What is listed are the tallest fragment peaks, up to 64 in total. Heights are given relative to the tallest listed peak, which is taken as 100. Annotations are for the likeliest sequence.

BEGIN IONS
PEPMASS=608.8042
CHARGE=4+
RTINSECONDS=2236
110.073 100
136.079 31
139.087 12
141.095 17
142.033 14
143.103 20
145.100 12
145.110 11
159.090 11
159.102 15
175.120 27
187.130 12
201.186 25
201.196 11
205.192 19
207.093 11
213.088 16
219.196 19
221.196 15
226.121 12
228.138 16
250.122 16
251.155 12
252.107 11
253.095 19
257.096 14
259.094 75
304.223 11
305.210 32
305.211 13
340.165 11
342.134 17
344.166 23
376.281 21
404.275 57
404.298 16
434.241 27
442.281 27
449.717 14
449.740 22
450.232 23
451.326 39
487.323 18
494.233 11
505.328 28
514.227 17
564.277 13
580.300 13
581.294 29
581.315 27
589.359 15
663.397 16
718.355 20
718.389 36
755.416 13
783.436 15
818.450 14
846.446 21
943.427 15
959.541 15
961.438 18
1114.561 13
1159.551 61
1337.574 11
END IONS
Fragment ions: 175.12 -> y_1, 434.24 -> y_4, 581.29 -> y_5, 718.36 -> y_6, 404.28 -> b_1, 505.33 -> b_2, 846.45 -> b_5, 959.54 -> b_6, 564.28 -> y_5-NH3, 943.43 -> y_8-NH3, 487.32 -> b_2-H2O, 376.28 -> a_1, 818.45 -> a_5, 494.23 -> ELHN internal, 110.07 -> H immonium, 305.21 -> cleaved tag
Ranking:
1. (itraq8)-VTPDELHNYVQNHFTSAR 0.90
Share of listed intensity explained: 31%; Cleavages seen: 8 of 17; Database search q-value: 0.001; Protein: Ubiquinol-cytochrome c reductase core protein 2 (UQCRC2, A0ABI7YQ76); Stretches of unproven order: P3-E5, H7-N12, T15-A17

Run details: Taxonomy: Felis catus. Recorded for this sample: time: 7 days post-infection. Peptides were generated by digestion with trypsin. Spectra from TripleTOF 5600.